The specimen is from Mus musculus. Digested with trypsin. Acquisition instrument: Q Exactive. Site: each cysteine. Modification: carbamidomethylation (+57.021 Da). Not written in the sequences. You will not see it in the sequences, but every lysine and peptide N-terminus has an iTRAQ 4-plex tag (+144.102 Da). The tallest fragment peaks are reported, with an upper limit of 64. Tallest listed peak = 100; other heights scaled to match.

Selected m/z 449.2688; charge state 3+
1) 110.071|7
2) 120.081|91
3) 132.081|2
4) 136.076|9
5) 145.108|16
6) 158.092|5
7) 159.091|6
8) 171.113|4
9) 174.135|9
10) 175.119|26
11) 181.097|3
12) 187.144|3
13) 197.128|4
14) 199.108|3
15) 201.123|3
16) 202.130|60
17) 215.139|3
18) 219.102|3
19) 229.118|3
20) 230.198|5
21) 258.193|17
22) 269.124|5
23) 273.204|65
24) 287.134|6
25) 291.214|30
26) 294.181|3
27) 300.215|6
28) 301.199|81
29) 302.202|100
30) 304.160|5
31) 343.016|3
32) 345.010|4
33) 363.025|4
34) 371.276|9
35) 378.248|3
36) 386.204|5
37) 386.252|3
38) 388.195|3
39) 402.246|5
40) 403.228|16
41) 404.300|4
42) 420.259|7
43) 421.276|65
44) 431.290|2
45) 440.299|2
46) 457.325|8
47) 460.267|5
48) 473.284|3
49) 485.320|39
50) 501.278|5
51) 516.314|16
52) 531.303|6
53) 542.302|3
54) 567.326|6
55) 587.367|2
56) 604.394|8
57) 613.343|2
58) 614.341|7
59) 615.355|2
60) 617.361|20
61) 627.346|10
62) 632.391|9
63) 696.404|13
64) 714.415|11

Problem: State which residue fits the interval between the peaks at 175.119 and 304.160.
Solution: Peak-to-peak difference 129.041; matches glutamate (E), residue mass 129.043.

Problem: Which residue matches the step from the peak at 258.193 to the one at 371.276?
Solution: Gap 113.083: leucine or isoleucine (L/I), residue mass 113.084.

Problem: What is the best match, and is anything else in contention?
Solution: LLNFPTIVER
Estimated probability: 99%

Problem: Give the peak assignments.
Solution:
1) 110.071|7 ?
2) 120.081|91 imm(F)
3) 132.081|2 ?
4) 136.076|9 ?
5) 145.108|16 cleaved tag
6) 158.092|5 y1-NH3
7) 159.091|6 ?
8) 171.113|4 ?
9) 174.135|9 ?
10) 175.119|26 y1
11) 181.097|3 ?
12) 187.144|3 ?
13) 197.128|4 ?
14) 199.108|3 ?
15) 201.123|3 ?
16) 202.130|60 ?
17) 215.139|3 ?
18) 219.102|3 ?
19) 229.118|3 ?
20) 230.198|5 a1
21) 258.193|17 b1
22) 269.124|5 ?
23) 273.204|65 ?
24) 287.134|6 y2-NH3
25) 291.214|30 ?
26) 294.181|3 ?
27) 300.215|6 ?
28) 301.199|81 ?
29) 302.202|100 ?
30) 304.160|5 y2
31) 343.016|3 ?
32) 345.010|4 ?
33) 363.025|4 ?
34) 371.276|9 b2
35) 378.248|3 ?
36) 386.204|5 y3-NH3
37) 386.252|3 ?
38) 388.195|3 ?
39) 402.246|5 ?
40) 403.228|16 y3
41) 404.300|4 ?
42) 420.259|7 ?
43) 421.276|65 ?
44) 431.290|2 ?
45) 440.299|2 ?
46) 457.325|8 a3
47) 460.267|5 ?
48) 473.284|3 ?
49) 485.320|39 b3
50) 501.278|5 ?
51) 516.314|16 y4
52) 531.303|6 ?
53) 542.302|3 ?
54) 567.326|6 ?
55) 587.367|2 ?
56) 604.394|8 a4
57) 613.343|2 ?
58) 614.341|7 ?
59) 615.355|2 b4-NH3
60) 617.361|20 y5
61) 627.346|10 ?
62) 632.391|9 b4
63) 696.404|13 y6-H2O
64) 714.415|11 y6